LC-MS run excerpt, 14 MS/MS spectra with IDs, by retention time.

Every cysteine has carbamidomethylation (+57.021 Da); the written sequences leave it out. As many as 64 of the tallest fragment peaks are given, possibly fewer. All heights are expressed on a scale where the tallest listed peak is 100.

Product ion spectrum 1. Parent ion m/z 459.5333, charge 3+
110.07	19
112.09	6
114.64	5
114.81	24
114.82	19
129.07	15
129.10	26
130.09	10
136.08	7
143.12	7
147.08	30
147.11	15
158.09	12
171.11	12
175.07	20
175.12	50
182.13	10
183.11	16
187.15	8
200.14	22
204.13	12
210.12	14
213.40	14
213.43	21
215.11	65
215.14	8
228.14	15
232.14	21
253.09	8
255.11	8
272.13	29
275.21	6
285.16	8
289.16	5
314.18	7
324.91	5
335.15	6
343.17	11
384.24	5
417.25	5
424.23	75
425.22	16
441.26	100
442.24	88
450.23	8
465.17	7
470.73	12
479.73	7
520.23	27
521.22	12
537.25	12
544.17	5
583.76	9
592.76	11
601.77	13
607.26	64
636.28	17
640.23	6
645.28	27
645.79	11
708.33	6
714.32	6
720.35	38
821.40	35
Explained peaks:
607.26: y5
175.12: y1
720.35: y6
821.40: y7
147.08: a2
645.28: y11^2
520.23: y4
175.07: b2
110.07: immonium H
636.28: y11-H2O^2
601.77: y10^2
158.09: y1-NH3
537.25: y9^2
470.73: y8-H2O^2
592.76: y10-H2O^2
479.73: y8^2
335.15: y2
112.09: immonium R-NH3
Assignment: SSEDHTLSGQCR (0.99)

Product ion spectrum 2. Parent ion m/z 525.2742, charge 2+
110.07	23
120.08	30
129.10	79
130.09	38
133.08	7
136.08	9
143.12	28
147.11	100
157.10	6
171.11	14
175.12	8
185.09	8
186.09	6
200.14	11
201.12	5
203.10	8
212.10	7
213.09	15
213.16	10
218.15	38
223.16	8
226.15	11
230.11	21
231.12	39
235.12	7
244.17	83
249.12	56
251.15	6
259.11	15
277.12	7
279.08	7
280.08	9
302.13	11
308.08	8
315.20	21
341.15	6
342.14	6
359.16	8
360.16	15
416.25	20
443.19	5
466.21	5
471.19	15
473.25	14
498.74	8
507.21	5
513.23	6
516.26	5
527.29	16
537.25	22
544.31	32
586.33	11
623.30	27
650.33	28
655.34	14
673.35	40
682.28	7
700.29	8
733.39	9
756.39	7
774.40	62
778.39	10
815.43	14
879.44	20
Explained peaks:
244.17: a3
650.33: y6
143.12: a2
537.25: y5
879.44: y8
171.11: b2
473.25: y5-CH4SO
815.43: y8-CH4SO
586.33: y6-CH4SO
778.39: y7
175.12: y1
466.21: y4
Assignment: AVTQLAM(+15.99)GSR (0.99)

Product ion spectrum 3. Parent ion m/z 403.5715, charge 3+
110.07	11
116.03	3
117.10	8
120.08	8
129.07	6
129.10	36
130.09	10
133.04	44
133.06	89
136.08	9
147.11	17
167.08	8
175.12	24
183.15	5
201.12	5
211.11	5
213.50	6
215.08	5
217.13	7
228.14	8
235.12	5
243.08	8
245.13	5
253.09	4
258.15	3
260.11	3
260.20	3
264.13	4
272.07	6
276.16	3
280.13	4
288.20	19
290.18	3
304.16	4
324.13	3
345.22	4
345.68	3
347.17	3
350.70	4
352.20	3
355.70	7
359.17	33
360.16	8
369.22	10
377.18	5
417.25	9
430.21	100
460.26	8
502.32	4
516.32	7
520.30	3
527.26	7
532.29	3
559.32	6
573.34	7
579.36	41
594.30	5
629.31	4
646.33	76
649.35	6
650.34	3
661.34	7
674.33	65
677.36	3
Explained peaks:
129.10: y1-H2O
147.11: y1
110.07: immonium H
130.09: y1-NH3
594.30: b5
502.32: y4
258.15: y2-H2O
532.29: y9-NH3^2
276.16: y2
345.68: b6-NH3^2
Assignment: KQEAHILLEK (0.90)

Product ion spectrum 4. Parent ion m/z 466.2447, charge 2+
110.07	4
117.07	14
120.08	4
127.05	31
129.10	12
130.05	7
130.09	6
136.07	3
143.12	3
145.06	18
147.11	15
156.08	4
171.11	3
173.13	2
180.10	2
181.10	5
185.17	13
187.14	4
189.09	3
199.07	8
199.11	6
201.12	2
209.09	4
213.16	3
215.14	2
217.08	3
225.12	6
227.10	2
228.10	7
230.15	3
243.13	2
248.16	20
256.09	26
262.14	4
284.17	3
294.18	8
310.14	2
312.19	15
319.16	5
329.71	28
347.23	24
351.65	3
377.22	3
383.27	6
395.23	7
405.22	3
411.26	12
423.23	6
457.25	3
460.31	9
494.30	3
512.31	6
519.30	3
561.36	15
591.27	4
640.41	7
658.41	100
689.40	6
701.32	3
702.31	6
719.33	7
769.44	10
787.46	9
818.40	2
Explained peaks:
147.11: y1
185.17: a2
129.10: y1-H2O
719.33: y5
702.31: y5-NH3
130.09: y1-NH3
110.07: immonium H
591.27: y4
120.08: immonium F
284.17: y2
351.65: y5-NH3^2
213.16: b2
818.40: y6
Assignment: LVQFCHK (0.90)

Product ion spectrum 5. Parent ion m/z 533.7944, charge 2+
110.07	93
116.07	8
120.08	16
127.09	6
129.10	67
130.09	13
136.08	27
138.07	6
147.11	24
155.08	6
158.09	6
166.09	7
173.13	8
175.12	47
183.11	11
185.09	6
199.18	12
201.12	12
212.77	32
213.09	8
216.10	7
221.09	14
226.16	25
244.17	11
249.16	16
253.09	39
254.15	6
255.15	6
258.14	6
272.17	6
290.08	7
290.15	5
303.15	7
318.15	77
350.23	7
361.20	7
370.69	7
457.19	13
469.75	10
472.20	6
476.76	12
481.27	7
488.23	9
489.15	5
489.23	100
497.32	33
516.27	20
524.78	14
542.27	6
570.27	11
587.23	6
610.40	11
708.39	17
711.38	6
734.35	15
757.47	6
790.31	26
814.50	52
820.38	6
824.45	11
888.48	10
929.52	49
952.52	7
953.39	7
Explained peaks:
110.07: immonium H
814.50: y7
929.52: y8
175.12: y1
253.09: b2
497.32: y4
120.08: immonium F
524.78: precursor-H2O^2
457.19: b4
570.27: b5
610.40: y5
255.15: y2-NH3
272.17: y2
757.47: y6
158.09: y1-NH3
542.27: a5
Assignment: HDGFIPKPR (0.99)

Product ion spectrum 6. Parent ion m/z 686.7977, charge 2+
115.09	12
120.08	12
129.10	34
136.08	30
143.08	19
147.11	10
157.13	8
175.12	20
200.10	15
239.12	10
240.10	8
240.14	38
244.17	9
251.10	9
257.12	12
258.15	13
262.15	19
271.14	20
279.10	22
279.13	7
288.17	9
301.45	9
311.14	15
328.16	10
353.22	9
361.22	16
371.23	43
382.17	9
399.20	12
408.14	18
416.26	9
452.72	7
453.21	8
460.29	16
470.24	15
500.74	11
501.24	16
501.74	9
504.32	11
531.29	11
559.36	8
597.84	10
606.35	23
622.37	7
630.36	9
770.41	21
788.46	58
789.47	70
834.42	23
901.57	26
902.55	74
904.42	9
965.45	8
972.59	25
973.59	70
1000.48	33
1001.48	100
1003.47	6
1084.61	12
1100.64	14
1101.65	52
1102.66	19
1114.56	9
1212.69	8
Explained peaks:
136.08: immonium Y
834.42: y8
279.10: b2
770.41: y8-CH4SO
175.12: y1
408.14: b3
531.29: y5
630.36: y6
416.26: y4
251.10: a2
965.45: y9
Assignment: YDEMGM(+15.99)VDAVAR (0.90)

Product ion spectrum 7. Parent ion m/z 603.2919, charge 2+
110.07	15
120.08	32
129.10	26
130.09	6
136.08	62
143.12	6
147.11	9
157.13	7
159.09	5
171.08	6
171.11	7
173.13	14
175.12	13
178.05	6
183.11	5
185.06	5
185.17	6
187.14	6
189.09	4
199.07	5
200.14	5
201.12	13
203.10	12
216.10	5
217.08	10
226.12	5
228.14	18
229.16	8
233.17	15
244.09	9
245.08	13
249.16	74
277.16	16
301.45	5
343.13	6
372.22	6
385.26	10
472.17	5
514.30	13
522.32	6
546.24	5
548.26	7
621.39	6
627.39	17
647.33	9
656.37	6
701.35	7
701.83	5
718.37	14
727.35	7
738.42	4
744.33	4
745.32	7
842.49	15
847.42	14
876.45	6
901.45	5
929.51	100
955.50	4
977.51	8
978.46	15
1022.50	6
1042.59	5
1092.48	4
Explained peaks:
228.14: b2
978.46: y8
718.37: y6
847.42: y7
175.12: y1
647.33: y5
548.26: y4
701.35: y6-NH3
200.14: a2
1092.48: y9
Assignment: LNMEAVNQMR (0.90)

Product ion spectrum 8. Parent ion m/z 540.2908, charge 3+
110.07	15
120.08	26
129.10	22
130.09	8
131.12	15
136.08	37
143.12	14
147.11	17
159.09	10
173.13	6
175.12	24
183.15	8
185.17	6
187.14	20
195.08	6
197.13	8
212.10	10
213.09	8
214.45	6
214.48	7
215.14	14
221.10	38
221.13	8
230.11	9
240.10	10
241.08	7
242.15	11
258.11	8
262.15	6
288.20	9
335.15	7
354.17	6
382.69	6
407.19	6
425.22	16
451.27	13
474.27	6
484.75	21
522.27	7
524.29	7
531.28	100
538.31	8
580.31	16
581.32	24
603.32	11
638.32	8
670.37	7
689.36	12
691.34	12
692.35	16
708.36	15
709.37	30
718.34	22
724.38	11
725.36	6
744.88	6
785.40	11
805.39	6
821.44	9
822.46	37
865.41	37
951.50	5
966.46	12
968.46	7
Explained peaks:
136.08: immonium Y
120.08: immonium F
129.10: y1-H2O
147.11: y1
110.07: immonium H
689.36: y11^2
242.15: b2
130.09: y1-NH3
173.13: y3^2
744.88: y12-NH3^2
Assignment: LQYFKDHINDVVK (0.90)

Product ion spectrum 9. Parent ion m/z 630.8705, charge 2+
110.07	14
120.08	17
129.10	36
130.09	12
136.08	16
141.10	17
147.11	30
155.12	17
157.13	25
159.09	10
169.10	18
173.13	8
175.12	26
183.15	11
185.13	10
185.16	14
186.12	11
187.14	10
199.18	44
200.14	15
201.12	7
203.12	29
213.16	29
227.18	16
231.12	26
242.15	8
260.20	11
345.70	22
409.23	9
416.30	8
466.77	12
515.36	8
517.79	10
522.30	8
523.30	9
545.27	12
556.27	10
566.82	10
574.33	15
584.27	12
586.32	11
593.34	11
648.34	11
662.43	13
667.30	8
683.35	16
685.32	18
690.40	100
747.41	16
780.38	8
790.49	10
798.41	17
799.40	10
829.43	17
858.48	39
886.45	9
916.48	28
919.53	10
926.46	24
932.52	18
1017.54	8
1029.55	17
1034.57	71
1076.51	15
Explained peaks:
1034.57: y8
199.18: a2
175.12: y1
120.08: immonium F
227.18: b2
574.33: y9^2
662.43: y5
517.79: y8^2
790.49: y6
919.53: y7
1017.54: y8-NH3
515.36: y4
416.30: y3
Assignment: IIDEQFVLKR (0.99)

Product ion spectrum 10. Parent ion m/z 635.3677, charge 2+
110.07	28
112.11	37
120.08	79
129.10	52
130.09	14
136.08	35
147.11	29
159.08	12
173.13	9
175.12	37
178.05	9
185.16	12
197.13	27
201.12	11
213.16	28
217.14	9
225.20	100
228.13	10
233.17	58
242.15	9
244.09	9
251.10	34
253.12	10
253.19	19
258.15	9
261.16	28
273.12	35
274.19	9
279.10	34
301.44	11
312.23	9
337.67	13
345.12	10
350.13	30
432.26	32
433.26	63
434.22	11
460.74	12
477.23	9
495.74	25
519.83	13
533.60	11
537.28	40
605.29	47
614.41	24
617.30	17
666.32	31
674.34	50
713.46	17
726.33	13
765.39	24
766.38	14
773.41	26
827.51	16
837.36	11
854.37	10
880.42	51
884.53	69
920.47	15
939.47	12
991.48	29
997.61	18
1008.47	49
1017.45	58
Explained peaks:
884.53: y8
175.12: y1
273.12: b3
713.46: y6
827.51: y7
159.08: b2
274.19: y2
Assignment: TGNLGNVVQIVR (0.90)

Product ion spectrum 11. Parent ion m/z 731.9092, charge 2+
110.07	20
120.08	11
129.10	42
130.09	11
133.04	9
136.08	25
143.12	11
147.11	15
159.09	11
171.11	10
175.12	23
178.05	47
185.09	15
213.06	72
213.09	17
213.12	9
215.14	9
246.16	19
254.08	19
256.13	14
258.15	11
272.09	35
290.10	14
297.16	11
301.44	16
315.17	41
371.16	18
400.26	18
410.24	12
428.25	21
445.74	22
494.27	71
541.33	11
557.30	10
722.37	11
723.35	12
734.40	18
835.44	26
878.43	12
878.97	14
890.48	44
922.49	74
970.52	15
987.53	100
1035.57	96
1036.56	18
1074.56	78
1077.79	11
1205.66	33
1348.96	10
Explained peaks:
1035.57: y10
922.49: y9
129.10: y1-H2O
315.17: b4
1205.66: y12
835.44: y8
428.25: b5
734.40: y7
147.11: y1
410.24: b5-H2O
258.15: b3
297.16: b4-H2O
130.09: y1-NH3
541.33: b6
Assignment: SAVGILSTSSSNVIK (0.99)

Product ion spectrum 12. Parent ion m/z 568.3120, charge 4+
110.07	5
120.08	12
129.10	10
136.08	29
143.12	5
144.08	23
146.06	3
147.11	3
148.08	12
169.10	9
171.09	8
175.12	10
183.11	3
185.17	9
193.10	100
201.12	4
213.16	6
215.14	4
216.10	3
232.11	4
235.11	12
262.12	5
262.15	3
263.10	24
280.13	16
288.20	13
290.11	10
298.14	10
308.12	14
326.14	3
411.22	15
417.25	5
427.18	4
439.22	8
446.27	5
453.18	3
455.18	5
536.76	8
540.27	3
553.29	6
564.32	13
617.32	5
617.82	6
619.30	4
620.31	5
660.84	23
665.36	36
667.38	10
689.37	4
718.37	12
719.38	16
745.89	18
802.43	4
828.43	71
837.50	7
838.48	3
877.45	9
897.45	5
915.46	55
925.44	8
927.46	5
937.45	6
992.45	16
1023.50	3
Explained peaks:
136.08: immonium Y
660.84: y12^2
745.89: y14^2
175.12: y1
667.38: b7
553.29: y10^2
617.82: y11^2+i
617.32: y11^2
802.43: y15^2
Assignment: KPGPSSILGISQLRPGTEGGYR (0.90)

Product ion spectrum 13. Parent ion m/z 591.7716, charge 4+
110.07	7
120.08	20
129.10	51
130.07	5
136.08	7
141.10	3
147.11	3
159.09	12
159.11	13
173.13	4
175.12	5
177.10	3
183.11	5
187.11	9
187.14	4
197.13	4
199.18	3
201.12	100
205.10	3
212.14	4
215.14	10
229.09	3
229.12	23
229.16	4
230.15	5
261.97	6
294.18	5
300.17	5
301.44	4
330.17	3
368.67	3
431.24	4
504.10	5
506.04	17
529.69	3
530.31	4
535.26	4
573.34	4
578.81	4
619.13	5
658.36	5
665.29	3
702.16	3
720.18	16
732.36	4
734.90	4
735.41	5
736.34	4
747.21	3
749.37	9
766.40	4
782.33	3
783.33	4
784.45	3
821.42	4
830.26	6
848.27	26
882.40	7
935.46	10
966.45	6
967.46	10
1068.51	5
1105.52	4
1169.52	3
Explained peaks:
129.10: y1-H2O
120.08: immonium F
159.11: a2
159.09: immonium W
935.46: y7
749.37: y6
187.11: b2
110.07: immonium H
294.18: y2
1105.52: y9-CH4SO
431.24: y3
665.29: y10^2
1169.52: y9
147.11: y1
Assignment: VSPSNHVNSICSM(+15.99)WGNFHFK (0.90)

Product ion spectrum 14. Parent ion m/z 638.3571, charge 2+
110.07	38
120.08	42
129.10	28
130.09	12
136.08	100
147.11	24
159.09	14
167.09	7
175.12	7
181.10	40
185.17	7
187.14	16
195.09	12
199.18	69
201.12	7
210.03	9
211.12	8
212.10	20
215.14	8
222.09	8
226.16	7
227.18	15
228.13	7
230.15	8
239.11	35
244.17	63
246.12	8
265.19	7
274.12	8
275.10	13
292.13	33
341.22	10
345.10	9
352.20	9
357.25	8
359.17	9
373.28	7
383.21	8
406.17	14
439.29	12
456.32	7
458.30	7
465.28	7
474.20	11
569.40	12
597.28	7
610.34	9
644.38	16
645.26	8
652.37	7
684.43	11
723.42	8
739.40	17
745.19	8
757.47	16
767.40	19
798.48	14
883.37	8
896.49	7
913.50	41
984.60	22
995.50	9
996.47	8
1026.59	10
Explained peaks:
136.08: immonium Y
244.17: y2
292.13: b2
129.10: y1-H2O
147.11: y1
984.60: y8
644.38: y5
757.47: y6
159.09: immonium W
406.17: b3
275.10: b2-NH3
130.09: y1-NH3
341.22: int NLL
274.12: b2-H2O
357.25: y3
226.16: y2-H2O
458.30: y4
Assignment: YQNLLWTIPK (0.99)

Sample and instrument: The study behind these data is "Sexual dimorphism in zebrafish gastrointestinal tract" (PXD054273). organism=Danio rerio. The sample: material: gastrointestinal tract. Protease: trypsin. How were the spectra acquired? On Q Exactive HF, using HCD.